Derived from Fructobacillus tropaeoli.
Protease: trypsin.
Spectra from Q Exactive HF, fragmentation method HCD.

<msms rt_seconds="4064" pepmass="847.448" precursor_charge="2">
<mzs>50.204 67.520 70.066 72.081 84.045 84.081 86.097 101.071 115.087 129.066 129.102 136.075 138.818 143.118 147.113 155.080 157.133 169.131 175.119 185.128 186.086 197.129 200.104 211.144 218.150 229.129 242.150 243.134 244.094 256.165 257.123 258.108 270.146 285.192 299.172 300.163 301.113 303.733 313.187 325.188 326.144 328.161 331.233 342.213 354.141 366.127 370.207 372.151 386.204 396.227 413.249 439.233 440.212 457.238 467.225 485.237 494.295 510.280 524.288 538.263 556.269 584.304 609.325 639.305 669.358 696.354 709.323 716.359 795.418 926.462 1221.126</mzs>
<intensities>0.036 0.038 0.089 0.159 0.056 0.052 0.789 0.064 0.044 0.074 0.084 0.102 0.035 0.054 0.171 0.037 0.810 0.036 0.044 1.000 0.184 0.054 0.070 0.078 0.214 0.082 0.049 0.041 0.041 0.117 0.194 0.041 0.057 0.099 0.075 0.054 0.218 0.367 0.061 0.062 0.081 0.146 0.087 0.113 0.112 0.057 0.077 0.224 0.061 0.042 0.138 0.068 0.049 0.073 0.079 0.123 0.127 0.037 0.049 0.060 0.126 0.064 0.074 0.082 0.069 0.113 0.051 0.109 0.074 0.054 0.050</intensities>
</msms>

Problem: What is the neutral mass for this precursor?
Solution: 1692.881 Da, found by subtracting 1.00728 from the m/z and multiplying the difference by 2.

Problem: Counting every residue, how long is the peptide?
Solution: It contains 17 residues.

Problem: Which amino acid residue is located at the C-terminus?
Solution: Lysine (K).

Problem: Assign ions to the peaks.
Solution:
* 147.113 = y1
* 218.150 = y2
* 331.233 = y3
* 494.295 = y4
* 609.325 = y5
* 696.354 = y6
* 795.418 = y7
* 926.462 = y8
* 185.128 = b2
* 256.165 = b3
* 313.187 = b4
* 370.207 = b5
* 556.269 = b7
* 669.358 = b8
* 129.102 = y1-H2O
* 538.263 = b7-H2O
* 157.133 = a2
* 285.192 = a4
* 342.213 = a5
* 101.071 = AG-CO internal
* 129.066 = AG internal
* 186.086 = AGG internal
* 242.150 = LAG internal
* 244.094 = GAD internal
* 257.123 = AGGA internal
* 299.172 = LAGG internal
* 301.113 = GGAD internal
* 366.127 = SDY internal
* 72.081 = imm V
* 84.081 = imm K-NH3
* 86.097 = imm L/I
* 136.075 = imm Y

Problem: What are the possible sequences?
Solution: ALAGGADLVMVSDYLAK (95%)